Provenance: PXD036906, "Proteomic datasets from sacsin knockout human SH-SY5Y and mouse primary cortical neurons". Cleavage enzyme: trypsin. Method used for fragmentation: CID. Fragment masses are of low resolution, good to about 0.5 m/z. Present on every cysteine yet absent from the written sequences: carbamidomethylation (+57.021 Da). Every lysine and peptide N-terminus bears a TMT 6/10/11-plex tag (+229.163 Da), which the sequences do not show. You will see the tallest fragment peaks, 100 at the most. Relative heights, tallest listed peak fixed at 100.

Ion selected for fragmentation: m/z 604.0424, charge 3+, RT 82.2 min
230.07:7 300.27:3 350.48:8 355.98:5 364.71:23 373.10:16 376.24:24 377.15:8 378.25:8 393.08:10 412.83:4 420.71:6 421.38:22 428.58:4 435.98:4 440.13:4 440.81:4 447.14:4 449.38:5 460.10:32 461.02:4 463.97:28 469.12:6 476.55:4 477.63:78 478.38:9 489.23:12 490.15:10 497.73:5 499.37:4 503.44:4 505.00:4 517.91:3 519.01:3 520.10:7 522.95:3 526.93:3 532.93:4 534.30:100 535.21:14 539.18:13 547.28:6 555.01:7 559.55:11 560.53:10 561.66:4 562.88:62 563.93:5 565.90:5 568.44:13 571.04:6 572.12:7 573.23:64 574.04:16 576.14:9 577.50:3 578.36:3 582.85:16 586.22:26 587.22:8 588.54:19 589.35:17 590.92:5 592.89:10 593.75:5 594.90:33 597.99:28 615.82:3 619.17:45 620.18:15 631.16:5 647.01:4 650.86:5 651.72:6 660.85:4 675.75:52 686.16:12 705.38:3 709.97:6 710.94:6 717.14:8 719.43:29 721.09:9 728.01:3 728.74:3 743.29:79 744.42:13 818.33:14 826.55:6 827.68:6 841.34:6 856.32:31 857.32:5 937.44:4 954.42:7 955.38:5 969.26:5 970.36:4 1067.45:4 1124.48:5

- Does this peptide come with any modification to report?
  The answer is no.

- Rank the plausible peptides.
  RVNELLLGILSPTR (confident, 99%)

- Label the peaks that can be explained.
  b4++ at 364.71; y3 at 373.10; b5++ at 421.38; y4 at 460.10; y4 M+1 at 461.02; b6++ at 477.63; b7++ at 534.30; b8++ at 562.88; y5 at 573.23; y5 M+1 at 574.04; b9++ at 619.17; b10++ at 675.75; y6 at 686.16; b11++ at 719.43; y7 at 743.29; y7 M+1 at 744.42; b13++ at 818.33; b5 at 841.34; y8 at 856.32; y8 M+1 at 857.32; b6-NH3 at 937.44; b6 at 954.42; b6 M+1 at 955.38; b8 at 1124.48